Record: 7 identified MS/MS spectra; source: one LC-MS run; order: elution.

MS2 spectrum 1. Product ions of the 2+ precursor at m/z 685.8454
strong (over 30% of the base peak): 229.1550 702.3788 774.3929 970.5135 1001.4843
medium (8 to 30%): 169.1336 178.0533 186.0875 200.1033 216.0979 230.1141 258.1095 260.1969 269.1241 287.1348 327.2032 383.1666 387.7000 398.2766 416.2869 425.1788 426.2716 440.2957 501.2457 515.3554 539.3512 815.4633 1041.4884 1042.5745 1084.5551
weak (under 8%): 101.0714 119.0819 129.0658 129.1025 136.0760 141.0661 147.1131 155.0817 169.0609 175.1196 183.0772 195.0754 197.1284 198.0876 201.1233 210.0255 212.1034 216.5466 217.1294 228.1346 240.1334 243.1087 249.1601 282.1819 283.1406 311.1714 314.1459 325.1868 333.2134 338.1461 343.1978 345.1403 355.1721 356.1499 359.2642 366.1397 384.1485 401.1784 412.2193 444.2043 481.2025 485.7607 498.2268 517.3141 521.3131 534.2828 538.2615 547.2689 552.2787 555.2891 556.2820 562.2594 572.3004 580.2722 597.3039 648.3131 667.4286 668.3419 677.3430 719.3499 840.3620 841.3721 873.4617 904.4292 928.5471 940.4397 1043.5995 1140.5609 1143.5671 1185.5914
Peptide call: ANTNPVPC[+57.0215]GLTAR, 99%
Assigned peaks: 175.1196 -> y1, 517.3141 -> y5, 677.3430 -> y6, 774.3929 -> y7, 387.7000 -> y7^2, 873.4617 -> y8, 970.5135 -> y9, 485.7607 -> y9^2, 1084.5551 -> y10, 186.0875 -> b2, 287.1348 -> b3, 401.1784 -> b4, 498.2268 -> b5, 597.3039 -> b6, 169.0609 -> b2-17, 269.1241 -> b3-18, 383.1666 -> b4-18, 384.1485 -> b4-17, 481.2025 -> b5-17, 580.2722 -> b6-17, 311.1714 -> int. NPV, 343.1978 -> int. GLTA, 412.2193 -> int. TNPV
Another precursor seems to contribute: GAAQNIIPASTGAAK, charge 2, m/z 685.38; its peaks: 129.0658 -> b2, 147.1131 -> y1, 200.1033 -> b3, 555.2891 -> b6, 702.3788 -> y8, 815.4633 -> y9, 928.5471 -> y10

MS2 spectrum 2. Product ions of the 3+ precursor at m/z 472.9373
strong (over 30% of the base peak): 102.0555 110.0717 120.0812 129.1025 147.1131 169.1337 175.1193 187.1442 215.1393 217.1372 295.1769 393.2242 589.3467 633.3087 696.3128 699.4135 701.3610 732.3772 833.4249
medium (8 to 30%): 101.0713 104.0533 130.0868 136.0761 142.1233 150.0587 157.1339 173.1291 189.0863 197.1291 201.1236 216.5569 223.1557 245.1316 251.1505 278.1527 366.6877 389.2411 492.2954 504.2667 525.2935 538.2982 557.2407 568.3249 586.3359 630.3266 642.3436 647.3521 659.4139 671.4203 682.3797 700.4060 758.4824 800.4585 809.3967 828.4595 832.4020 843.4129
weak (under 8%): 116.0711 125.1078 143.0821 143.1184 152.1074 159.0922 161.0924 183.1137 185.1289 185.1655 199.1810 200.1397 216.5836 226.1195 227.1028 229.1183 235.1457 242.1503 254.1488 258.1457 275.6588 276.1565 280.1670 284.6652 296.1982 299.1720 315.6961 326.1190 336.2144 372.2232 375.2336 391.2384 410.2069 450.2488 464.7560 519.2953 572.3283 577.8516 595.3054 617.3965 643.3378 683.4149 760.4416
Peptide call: LRQTSLEPVAFR, 99%
Assigned peaks: 175.1193 -> y1, 393.2242 -> y3, 492.2954 -> y4, 589.3467 -> y5, 295.1769 -> y5^2, 586.3359 -> b5, 699.4135 -> b6, 828.4595 -> b7, 701.3610 -> y6-17, 568.3249 -> b5-18, 284.6652 -> b5-18^2, 671.4203 -> a6, 800.4585 -> a7, 101.0713 -> Imm-Q, 102.0555 -> Imm-E, 120.0812 -> Imm-F
Another precursor seems to contribute: LTVEDLEK, charge 2, m/z 473.76; its peaks: 147.1131 -> y1, 215.1393 -> b2, 276.1565 -> y2, 389.2411 -> y3, 504.2667 -> y4, 633.3087 -> y5, 732.3772 -> y6, 833.4249 -> y7

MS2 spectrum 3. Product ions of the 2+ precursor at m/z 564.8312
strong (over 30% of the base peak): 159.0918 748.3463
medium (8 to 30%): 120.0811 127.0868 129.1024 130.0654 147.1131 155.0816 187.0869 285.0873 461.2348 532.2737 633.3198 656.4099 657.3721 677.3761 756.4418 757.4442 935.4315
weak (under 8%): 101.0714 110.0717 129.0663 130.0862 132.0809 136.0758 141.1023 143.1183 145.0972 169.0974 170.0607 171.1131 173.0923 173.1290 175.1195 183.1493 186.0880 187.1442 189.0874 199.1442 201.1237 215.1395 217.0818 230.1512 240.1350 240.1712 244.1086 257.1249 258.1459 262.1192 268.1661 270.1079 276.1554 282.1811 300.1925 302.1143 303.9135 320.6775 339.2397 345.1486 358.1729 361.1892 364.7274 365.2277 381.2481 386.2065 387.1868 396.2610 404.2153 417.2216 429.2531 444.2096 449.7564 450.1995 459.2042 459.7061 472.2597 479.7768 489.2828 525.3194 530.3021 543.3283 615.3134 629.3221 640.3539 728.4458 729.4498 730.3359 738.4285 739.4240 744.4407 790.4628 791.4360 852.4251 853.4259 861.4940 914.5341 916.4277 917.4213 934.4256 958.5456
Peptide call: VAPALFIGNAR, 90%
Assigned peaks: 175.1195 -> y1, 417.2216 -> y4, 530.3021 -> y5, 677.3761 -> y6, 790.4628 -> y7, 861.4940 -> y8, 958.5456 -> y9, 479.7768 -> y9^2, 171.1131 -> b2, 268.1661 -> b3, 143.1183 -> a2, 240.1712 -> a3, 120.0811 -> Imm-F
Another precursor seems to contribute: GPIKFNVWDTAGQEK, charge 3, m/z 563.96; its peaks: 147.1131 -> y1, 155.0816 -> b2, 276.1554 -> y2, 396.2610 -> b4, 404.2153 -> y3, 461.2348 -> y4, 532.2737 -> y5, 543.3283 -> b5, 633.3198 -> y6, 657.3721 -> b6, 748.3463 -> y7, 756.4418 -> b7, 934.4256 -> y8

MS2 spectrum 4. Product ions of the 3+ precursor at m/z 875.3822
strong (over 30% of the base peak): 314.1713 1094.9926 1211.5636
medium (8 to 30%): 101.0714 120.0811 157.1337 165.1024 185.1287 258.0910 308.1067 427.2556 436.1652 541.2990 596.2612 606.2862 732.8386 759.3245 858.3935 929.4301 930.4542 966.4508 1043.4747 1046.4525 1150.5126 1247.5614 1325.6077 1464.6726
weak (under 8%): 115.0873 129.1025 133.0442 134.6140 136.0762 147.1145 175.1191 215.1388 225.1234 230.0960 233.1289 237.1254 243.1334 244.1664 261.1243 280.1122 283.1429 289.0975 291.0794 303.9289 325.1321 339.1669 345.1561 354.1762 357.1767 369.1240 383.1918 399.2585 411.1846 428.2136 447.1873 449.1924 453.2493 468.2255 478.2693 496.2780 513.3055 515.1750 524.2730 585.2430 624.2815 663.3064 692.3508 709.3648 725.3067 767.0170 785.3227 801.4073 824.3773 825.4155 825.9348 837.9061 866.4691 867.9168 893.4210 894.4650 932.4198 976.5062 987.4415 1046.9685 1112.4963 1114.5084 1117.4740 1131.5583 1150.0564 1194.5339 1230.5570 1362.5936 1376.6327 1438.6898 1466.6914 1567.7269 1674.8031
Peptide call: FC[+57.0215]QPC[+57.0215]PC[+57.0215]PLPHLANFAESC[+57.0215]YR, 99%
Assigned peaks: 175.1191 -> y1, 585.2430 -> y4, 785.3227 -> y6, 1117.4740 -> y9, 1230.5570 -> y10, 1464.6726 -> y12, 732.8386 -> y12^2, 1674.8031 -> y14, 837.9061 -> y14^2, 966.4508 -> y16^2, 1094.9926 -> y18^2, 308.1067 -> b2, 436.1652 -> b3, 1150.5126 -> y19-17^2, 280.1122 -> a2, 468.2255 -> int. PC[+57.0215]PL, 515.1750 -> int. PC[+57.0215]PC[+57.0215], 725.3067 -> int. PC[+57.0215]PC[+57.0215]PL, 101.0714 -> Imm-Q, 120.0811 -> Imm-F, 133.0442 -> Imm-C(cam), 136.0762 -> Imm-Y

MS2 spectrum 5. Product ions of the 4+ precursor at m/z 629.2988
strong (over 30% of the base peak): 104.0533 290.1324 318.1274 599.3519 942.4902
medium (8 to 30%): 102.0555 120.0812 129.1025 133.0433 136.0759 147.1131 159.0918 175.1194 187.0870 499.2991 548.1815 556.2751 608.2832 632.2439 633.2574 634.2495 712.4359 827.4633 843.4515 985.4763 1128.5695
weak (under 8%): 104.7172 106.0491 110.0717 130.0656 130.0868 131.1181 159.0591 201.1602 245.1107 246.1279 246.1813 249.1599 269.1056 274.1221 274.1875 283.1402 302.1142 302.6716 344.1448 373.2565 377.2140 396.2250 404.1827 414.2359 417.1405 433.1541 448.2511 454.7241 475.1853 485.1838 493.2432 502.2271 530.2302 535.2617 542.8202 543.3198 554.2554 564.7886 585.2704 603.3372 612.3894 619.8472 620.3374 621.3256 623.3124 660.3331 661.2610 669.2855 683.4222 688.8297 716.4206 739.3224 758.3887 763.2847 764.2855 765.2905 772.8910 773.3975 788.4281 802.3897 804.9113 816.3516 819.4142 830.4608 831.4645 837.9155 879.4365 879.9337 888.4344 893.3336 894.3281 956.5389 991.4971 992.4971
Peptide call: KMMDKVEFVHMLNATMC[+57.0215]ATTR, 90%
Assigned peaks: 175.1194 -> y1, 377.2140 -> y3, 448.2511 -> y4, 608.2832 -> y5, 739.3224 -> y6, 623.3124 -> b10^2, 688.8297 -> b11^2, 802.3897 -> b13^2, 535.2617 -> b13^3, 837.9155 -> b14^2, 888.4344 -> b15^2, 187.0870 -> b3-18^2, 879.4365 -> b15-18^2, 879.9337 -> b15-17^2, 102.0555 -> Imm-E, 104.0533 -> Imm-M, 110.0717 -> Imm-H, 120.0812 -> Imm-F, 133.0433 -> Imm-C(cam)
Another precursor seems to contribute: HMSEFMEC[+57.0215]NLDELVK, charge 3, m/z 627.94; its peaks: 147.1131 -> y1, 246.1813 -> y2, 269.1056 -> b2, 485.1838 -> b4, 603.3372 -> y5, 716.4206 -> y6, 763.2847 -> b6, 830.4608 -> y7

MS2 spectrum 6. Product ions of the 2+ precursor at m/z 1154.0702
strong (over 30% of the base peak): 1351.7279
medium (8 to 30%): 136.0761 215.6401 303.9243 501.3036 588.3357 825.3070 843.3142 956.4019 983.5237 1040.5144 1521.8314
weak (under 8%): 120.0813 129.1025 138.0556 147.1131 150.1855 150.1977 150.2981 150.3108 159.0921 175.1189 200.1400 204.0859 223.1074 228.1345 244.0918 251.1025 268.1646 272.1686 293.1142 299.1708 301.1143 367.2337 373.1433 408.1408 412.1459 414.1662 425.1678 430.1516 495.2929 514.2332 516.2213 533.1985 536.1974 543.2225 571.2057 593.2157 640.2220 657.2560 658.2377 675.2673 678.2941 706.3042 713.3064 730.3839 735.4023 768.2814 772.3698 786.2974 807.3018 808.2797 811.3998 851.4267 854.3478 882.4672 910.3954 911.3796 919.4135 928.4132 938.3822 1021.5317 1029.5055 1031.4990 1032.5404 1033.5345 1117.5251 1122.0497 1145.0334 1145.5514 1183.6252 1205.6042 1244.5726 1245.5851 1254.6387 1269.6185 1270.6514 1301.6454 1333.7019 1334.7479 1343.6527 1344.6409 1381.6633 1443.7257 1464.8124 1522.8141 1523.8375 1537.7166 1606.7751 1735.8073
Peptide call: SYYEDQGIPASITFFSPSGLK, 90%
Assigned peaks: 147.1131 -> y1, 501.3036 -> y5, 588.3357 -> y6, 735.4023 -> y7, 882.4672 -> y8, 983.5237 -> y9, 1183.6252 -> y11, 1351.7279 -> y13, 1464.8124 -> y14, 1521.8314 -> y15, 251.1025 -> b2, 414.1662 -> b3, 658.2377 -> b5, 786.2974 -> b6, 843.3142 -> b7, 956.4019 -> b8, 129.1025 -> y1-18, 640.2220 -> b5-18, 768.2814 -> b6-18, 825.3070 -> b7-18, 938.3822 -> b8-18, 223.1074 -> a2, 1145.5514 -> precursor-17^2, 244.0918 -> int. DQ, 268.1646 -> int. GIP, 293.1142 -> int. YE, 299.1708 -> int. QGI, 301.1143 -> int. DQG, 408.1408 -> int. YED, 536.1974 -> int. YEDQ, 571.2057 -> int. YYED, 120.0813 -> Imm-F, 136.0761 -> Imm-Y

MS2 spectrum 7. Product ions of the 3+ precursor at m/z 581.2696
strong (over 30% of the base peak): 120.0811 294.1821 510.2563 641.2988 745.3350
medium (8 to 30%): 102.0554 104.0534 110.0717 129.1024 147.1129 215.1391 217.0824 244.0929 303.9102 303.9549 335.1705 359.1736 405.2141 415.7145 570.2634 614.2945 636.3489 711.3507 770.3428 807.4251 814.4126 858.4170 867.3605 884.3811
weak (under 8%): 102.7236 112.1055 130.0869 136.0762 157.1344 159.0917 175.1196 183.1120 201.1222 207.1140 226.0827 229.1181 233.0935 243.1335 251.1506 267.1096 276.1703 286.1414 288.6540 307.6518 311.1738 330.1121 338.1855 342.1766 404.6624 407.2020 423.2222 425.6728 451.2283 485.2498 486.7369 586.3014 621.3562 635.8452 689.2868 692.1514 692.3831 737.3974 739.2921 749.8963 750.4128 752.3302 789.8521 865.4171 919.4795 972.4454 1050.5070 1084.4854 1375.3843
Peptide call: FSLHEMLNEMSEFK, 99%
Assigned peaks: 147.1129 -> y1, 294.1821 -> y2, 423.2222 -> y3, 510.2563 -> y4, 641.2988 -> y5, 770.3428 -> y6, 884.3811 -> y7, 485.2498 -> b4, 243.1335 -> b4^2, 614.2945 -> b5, 307.6518 -> b5^2, 745.3350 -> b6, 858.4170 -> b7, 972.4454 -> b8, 486.7369 -> b8^2, 129.1024 -> y1-18, 130.0869 -> y1-17, 276.1703 -> y2-18, 405.2141 -> y3-18, 752.3302 -> y6-18, 867.3605 -> y7-17, 689.2868 -> y11-17^2, 1084.4854 -> b9-17, 207.1140 -> a2, 586.3014 -> a5, 183.1120 -> int. SL-18, 201.1222 -> int. SL, 217.0824 -> int. SE, 226.0827 -> int. NE-18, 244.0929 -> int. NE, 251.1506 -> int. LH, 267.1096 -> int. HE, 338.1855 -> int. SLH, 359.1736 -> int. MLN, 102.0554 -> Imm-E, 104.0534 -> Imm-M, 110.0717 -> Imm-H, 120.0811 -> Imm-F

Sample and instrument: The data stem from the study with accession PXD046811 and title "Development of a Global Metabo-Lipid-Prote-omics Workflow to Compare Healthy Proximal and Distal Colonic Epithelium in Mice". Source species: Mus musculus. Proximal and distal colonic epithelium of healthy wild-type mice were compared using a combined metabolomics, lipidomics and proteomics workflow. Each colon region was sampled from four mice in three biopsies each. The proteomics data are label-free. The sample: genotype: wild type; health: healthy. The protease here was trypsin. Fragment spectra were generated by HCD and measured on Q Exactive HF-X.